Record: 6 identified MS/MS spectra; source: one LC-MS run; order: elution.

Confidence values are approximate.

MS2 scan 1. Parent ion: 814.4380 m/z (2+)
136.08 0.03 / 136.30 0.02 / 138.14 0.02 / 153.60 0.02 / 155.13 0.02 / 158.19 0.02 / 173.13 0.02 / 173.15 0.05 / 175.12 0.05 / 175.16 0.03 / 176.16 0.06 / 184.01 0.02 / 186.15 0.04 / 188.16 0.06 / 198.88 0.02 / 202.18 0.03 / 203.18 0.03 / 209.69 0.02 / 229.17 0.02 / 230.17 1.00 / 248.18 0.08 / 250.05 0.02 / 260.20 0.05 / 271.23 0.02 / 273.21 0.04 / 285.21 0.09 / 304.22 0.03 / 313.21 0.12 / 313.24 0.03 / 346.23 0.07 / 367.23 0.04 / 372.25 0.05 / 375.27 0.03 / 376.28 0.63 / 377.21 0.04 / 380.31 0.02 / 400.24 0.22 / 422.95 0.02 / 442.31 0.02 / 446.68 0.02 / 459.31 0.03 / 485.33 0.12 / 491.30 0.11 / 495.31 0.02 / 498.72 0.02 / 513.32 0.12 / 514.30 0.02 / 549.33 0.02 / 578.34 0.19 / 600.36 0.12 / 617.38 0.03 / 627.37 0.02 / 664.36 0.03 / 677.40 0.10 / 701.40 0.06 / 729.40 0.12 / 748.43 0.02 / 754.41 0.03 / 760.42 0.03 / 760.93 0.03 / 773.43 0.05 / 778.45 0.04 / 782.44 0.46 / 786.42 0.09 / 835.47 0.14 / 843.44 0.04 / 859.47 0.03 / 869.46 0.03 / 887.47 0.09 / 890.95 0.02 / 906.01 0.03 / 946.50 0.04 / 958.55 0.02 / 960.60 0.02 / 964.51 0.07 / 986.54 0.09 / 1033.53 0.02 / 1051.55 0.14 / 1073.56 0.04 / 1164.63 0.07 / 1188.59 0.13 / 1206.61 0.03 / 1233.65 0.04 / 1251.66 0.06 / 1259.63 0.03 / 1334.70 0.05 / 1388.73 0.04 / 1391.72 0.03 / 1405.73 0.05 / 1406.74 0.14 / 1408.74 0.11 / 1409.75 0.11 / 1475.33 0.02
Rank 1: [TMT6plex]-M[Oxidation]SISEGTVSDK[TMT6plex]
Estimated probability: 0.99
Other candidates: none close
Intensity explained: 62%
Bond coverage: 10 of 10
Source protein: Microtubule-associated protein 1B (Map1b, P14873)
Protein's organism: Mus musculus
Observed mass: 1626.861 Da
Fragment assignments:
230.17	cleaved tag
376.28	y1
377.21	b1
400.24	b2-CH4SO
491.30	y2
513.32	b3-CH4SO
549.33	a3
578.34	y3
600.36	b4-CH4SO
664.36	b4
677.40	y4
729.40	b5-CH4SO
778.45	y5
782.44	parent-CH4SO^2+
786.42	b6-CH4SO
835.47	y6
887.47	b7-CH4SO
946.50	y7-H2O
964.51	y7
986.54	b8-CH4SO
1033.53	y8-H2O
1051.55	y8
1073.56	b9-CH4SO
1164.63	y9
1188.59	b10-CH4SO
1233.65	y10-H2O
1251.66	y10

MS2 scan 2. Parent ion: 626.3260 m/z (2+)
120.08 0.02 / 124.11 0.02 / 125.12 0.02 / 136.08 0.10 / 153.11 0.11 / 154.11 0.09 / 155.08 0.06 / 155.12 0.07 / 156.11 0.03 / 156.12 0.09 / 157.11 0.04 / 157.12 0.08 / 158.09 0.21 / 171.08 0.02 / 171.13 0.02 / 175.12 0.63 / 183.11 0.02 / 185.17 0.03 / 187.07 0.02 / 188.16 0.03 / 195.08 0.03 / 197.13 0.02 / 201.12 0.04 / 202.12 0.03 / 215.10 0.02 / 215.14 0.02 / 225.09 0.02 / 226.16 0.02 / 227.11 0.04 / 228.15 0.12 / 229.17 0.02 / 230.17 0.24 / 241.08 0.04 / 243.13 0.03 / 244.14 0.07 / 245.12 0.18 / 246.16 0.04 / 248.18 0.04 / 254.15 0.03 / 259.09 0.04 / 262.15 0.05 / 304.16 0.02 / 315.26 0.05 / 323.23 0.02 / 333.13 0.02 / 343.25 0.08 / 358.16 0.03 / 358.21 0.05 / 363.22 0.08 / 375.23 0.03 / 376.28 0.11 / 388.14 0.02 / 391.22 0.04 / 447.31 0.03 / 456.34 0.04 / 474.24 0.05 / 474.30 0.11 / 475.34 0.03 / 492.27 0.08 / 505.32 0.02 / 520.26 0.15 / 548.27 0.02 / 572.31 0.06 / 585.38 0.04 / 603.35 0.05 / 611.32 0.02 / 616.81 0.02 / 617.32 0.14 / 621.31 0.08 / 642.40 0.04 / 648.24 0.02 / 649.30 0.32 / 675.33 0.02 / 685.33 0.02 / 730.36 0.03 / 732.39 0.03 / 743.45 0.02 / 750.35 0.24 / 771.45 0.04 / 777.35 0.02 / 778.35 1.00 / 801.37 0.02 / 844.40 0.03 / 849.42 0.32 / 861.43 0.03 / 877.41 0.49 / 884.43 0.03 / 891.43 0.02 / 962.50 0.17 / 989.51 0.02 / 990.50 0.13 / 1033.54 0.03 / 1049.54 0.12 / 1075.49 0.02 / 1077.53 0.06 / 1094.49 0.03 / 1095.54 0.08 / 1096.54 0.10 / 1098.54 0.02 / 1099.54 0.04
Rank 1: [TMT6plex]-MLENC[Carbamidomethyl]LSR
Estimated probability: 0.98
Other candidates: none close
Intensity explained: 56%
Bond coverage: 6 of 7
Source protein: DNA damage-inducible transcript 4-like protein (Ddit4l, Q8VHZ5)
Protein's organism: Mus musculus
Observed mass: 1250.637 Da
Fragment assignments:
157.11	y1-H2O
158.09	y1-NH3
175.12	y1
183.11	int(LS-H2O)
201.12	int(LS)
215.14	int(LE-CO)
230.17	cleaved tag
243.13	int(LE)
244.14	y2-H2O
245.12	y2-NH3
262.15	y2
358.21	y3-NH3
375.23	y3
603.35	b3
617.32	parent-H2O^2+
649.30	y5
778.35	y6
849.42	a5
877.41	b5
891.43	y7
962.50	a6
990.50	b6
1049.54	a7
1077.53	b7

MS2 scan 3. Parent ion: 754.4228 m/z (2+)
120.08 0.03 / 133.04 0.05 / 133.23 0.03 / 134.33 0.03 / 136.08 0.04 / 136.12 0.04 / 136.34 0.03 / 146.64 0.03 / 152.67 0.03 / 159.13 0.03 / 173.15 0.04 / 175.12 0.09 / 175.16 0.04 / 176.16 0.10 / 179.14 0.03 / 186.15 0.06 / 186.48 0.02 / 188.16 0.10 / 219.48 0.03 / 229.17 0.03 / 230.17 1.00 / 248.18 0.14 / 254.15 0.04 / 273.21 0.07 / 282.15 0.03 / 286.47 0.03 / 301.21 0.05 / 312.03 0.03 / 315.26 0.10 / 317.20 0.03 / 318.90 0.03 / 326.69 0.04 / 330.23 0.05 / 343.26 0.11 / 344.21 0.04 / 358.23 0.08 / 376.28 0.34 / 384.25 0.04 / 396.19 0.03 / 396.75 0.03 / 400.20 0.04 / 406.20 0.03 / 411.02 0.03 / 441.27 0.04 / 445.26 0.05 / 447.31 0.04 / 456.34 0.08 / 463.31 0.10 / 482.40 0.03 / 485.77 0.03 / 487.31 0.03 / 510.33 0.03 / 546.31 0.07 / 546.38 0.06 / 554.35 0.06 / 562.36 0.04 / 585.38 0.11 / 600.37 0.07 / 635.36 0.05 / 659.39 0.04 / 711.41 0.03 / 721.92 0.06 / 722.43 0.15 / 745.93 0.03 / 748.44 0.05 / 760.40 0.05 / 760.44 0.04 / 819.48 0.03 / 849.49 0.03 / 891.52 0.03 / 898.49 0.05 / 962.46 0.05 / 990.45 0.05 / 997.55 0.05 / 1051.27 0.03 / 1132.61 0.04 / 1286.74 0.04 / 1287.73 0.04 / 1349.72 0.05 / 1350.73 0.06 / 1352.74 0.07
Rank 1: [TMT6plex]-LIEYC[Carbamidomethyl]HSK[TMT6plex]
Estimated probability: 0.99
Other candidates: none close
Intensity explained: 40%
Bond coverage: 7 of 7
Source protein: Aldo-keto reductase family 1 member B1 (Akr1b1, P45376)
Protein's organism: Mus musculus
Observed mass: 1506.831 Da
Fragment assignments:
133.04	imm(C(cam))
136.08	imm(Y)
230.17	cleaved tag
315.26	a1
343.26	b1
376.28	y1
456.34	b2
463.31	y2
585.38	b3
600.37	y3
748.44	b4
760.40	y4

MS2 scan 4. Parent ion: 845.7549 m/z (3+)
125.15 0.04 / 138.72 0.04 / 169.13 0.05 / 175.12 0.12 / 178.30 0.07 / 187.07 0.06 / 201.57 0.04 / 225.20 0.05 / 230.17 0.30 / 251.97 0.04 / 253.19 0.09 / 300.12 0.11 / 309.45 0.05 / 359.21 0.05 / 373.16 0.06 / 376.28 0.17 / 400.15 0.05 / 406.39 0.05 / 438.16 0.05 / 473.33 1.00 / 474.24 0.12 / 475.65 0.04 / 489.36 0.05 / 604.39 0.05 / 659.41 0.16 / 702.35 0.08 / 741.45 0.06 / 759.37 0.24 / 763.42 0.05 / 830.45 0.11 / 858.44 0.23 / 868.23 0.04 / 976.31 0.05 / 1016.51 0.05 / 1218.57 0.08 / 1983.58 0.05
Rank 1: [TMT6plex]-EDVEGVGTSDGEGAAGLSSDPK[TMT6plex]
Estimated probability: 0.90
Other candidates: none close
Intensity explained: 66%
Bond coverage: 9 of 21
Source protein: Anaphase-promoting complex subunit CDC26 (Cdc26, Q99JP4)
Protein's organism: Mus musculus
Observed mass: 2534.243 Da
Fragment assignments:
187.07	int(EG)
230.17	cleaved tag
300.12	int(SDP)
359.21	b1
376.28	y1
473.33	y2
474.24	b2
702.35	b4
759.37	b5
830.45	a6
858.44	b6
1016.51	b8
1218.57	b10

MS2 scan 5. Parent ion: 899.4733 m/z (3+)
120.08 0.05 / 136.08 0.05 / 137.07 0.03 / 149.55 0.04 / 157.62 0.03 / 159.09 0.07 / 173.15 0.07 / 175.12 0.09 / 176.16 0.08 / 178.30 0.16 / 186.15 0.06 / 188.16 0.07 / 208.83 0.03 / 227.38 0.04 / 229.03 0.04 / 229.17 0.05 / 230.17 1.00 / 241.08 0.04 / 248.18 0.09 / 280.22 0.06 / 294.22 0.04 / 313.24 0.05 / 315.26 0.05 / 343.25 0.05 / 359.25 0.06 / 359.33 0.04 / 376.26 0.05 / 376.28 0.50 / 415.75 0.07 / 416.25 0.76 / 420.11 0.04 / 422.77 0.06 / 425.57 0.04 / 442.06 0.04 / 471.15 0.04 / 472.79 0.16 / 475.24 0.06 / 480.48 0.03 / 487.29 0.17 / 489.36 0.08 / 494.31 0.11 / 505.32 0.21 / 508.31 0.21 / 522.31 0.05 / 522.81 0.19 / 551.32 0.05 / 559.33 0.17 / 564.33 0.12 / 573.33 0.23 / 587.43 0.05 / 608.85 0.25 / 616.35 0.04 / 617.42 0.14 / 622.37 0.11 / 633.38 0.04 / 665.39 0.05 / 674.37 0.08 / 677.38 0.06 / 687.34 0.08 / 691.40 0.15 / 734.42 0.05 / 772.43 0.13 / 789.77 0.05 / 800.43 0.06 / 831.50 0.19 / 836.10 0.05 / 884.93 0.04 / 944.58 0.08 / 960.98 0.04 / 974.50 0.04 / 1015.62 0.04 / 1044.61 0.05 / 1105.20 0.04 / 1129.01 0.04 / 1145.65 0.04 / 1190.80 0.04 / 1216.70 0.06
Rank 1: [TMT6plex]-K[TMT6plex]QEEATALEEDSTDWEK[TMT6plex]
Estimated probability: 0.99
Other candidates: none close
Intensity explained: 43%
Bond coverage: 10 of 16
Source protein: Synapse-associated protein 1 (Syap1, Q9D5V6)
Protein's organism: Mus musculus
Observed mass: 2695.398 Da
Fragment assignments:
159.09	imm(W)
230.17	cleaved tag
294.22	b1^2+
359.25	y1-NH3
376.28	y1
422.77	b3^2+
487.29	b4^2+
505.32	y2
522.81	b5^2+
564.33	b6-H2O^2+
573.33	b6^2+
587.43	b1
608.85	b7^2+
665.39	b8^2+
674.37	y3-NH3
691.40	y3
1044.61	b5
1145.65	b6
1216.70	b7

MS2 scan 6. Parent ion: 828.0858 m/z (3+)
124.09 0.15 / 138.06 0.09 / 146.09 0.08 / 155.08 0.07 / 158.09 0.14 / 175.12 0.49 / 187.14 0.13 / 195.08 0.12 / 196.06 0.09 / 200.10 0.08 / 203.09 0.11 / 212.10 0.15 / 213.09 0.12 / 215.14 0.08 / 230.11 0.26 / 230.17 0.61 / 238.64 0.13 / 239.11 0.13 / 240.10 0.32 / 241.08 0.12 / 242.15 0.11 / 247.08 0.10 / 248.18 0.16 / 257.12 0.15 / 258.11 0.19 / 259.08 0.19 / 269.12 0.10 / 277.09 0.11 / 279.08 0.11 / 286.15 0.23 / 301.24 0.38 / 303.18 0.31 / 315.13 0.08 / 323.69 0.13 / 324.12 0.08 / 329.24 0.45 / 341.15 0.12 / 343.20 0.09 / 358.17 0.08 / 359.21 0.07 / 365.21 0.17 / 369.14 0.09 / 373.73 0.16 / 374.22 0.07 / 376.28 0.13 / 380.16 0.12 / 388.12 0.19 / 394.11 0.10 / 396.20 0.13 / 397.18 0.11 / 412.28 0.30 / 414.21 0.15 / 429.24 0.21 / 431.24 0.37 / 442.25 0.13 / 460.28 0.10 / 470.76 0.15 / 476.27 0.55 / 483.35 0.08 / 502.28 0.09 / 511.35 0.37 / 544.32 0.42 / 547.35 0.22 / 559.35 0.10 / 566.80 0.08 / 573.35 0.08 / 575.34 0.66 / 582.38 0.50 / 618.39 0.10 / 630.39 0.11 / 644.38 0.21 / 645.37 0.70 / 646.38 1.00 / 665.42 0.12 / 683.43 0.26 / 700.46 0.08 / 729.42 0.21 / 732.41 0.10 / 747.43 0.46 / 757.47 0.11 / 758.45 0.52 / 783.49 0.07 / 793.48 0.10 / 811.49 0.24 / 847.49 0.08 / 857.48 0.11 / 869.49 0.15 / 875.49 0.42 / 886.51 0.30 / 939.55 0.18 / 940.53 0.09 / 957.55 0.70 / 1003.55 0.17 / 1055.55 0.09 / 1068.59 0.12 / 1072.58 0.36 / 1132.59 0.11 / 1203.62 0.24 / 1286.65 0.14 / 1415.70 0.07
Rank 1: [TMT6plex]-VM[Oxidation]VATQQEM[Oxidation]MDAQLTLQQR
Estimated probability: 0.95
Other candidates: none close
Intensity explained: 75%
Bond coverage: 18 of 18
Source protein: NADH dehydrogenase [ubiquinone] 1 beta subcomplex subunit 7 (Ndufb7, Q9CR61)
Protein's organism: Mus musculus
Observed mass: 2481.236 Da
Fragment assignments:
158.09	y1-NH3
175.12	y1
187.14	int(LT-CO)
200.10	int(AQ)
212.10	int(TQ-H2O)
215.14	int(LT)
230.11	int(TQ)
230.17	cleaved tag
240.10	int(QE-H2O)
242.15	int(QL)
247.08	int(MD)
257.12	int(QQ)
258.11	int(QE)
259.08	int(EM[Oxidation]-H2O)
277.09	int(EM[Oxidation])
279.08	int(M[Oxidation]M)
286.15	y2-NH3
301.24	a1
303.18	y2
315.13	int(DAQ)
329.24	b1
343.20	int(QLT)
358.17	int(TQQ)
394.11	int(M[Oxidation]MD)
412.28	b2-CH4SO
414.21	y3-NH3
431.24	y3
476.27	b2
511.35	b3-CH4SO
544.32	y4
547.35	a3
575.34	b3
582.38	b4-CH4SO
618.39	a4
645.37	y5
646.38	b4
683.43	b5-CH4SO
729.42	b5-H2O
747.43	b5
758.45	y6
811.49	b6-CH4SO
847.49	a6
857.48	b6-H2O
869.49	y7-NH3
875.49	b6
886.51	y7
939.55	y8-H2O
957.55	y8
1003.55	b7
1055.55	y9-NH3
1068.59	b8-CH4SO
1072.58	y9
1132.59	b8
1203.62	y10
1286.65	y11-CH4SO
1415.70	y12-CH4SO

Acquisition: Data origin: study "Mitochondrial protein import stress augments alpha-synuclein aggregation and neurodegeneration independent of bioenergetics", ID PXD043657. Taxonomy: Mus musculus. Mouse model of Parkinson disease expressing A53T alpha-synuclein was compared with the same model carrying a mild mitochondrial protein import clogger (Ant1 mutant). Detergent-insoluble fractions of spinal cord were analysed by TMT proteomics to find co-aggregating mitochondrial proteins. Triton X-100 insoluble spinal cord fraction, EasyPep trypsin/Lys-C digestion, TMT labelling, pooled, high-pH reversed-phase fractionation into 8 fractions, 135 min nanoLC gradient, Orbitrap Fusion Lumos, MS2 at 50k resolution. Experimental condition: material: spinal cord, Triton X-100 insoluble fraction; extract: 0.5% Triton X-100 insoluble fraction. The protease here was trypsin. MS instrument: Orbitrap Fusion Lumos.